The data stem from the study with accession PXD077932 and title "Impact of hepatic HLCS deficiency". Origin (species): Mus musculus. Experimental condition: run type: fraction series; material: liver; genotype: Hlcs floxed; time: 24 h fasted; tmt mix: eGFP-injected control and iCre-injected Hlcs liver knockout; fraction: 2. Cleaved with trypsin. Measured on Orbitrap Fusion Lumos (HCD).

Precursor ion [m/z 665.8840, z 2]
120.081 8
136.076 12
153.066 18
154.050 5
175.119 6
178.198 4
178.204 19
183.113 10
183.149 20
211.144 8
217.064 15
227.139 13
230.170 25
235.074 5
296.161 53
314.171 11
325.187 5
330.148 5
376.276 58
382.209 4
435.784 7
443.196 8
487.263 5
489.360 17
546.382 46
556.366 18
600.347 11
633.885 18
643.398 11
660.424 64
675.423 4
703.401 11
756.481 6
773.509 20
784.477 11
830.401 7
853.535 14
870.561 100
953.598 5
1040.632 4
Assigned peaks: y1 +K(+229.16) (376.276); y2 +L (489.360); y3 +G (546.382); y4 +N (660.424); y5 +L (773.509); y6 +P (870.561); y6^2 (435.784); b2 +(+42.01)-AL (227.139); b3 +S (314.171); y4-NH3 (643.398); y5-NH3 (756.481); y6-NH3 (853.535); y7-CH4SO (953.598); y8-CH4SO (1040.632); b3-H2O (296.161); b4-H2O (443.196); precursor-CH4SO^2 (633.885); internal PL-CO (183.149); internal PL (211.144); internal SM(+15.99)-H2O (217.064); internal SM(+15.99) (235.074); internal PLN (325.187); internal PLNG (382.209); tag ion (230.170)
Candidate peptides:
1. (+42.01)-ALSM(+15.99)PLNGLK(+229.16), 0.99
Molecular formula: C56[13C]4H104N13[15N]O17S
Explained intensity: 78%
Backbone bonds with an ion: 8 of 9
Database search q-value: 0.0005
Organism: Mus musculus
Measured neutral mass: 1329.753 Da